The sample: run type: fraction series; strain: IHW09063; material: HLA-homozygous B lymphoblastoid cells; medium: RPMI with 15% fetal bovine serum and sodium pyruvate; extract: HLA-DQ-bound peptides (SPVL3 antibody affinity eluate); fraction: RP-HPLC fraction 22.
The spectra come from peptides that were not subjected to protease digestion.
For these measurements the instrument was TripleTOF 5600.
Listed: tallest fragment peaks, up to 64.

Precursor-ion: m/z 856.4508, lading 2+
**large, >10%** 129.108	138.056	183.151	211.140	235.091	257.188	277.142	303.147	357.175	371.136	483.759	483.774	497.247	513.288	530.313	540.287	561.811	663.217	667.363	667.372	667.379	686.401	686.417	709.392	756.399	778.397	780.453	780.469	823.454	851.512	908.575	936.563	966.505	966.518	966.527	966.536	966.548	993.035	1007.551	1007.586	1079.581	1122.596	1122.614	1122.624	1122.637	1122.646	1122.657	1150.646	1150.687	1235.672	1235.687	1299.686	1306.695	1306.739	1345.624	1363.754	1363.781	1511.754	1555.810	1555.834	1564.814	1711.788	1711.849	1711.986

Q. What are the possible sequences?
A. GVPLYRHIADLAGNSE
Confidence: almost certain, 99%
Other contenders: nothing close

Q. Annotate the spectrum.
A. 235.091 (y2); 1345.624 (y12); 1555.810 (y14); 778.397 (y14 2+); 530.313 (b5); 686.401 (b6); 823.454 (b7); 936.563 (b8); 1007.586 (b9); 1122.614 (b10); 561.811 (b10 2+); 1235.687 (b11); 1306.739 (b12); 1363.754 (b13); 1564.814 (b15); 357.175 (DLAG internal); 667.372 (PLYRH internal); 780.453 (PLYRHI internal)

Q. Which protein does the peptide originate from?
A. Alpha-enolase (ENO1, P06733), residues 127 to 142.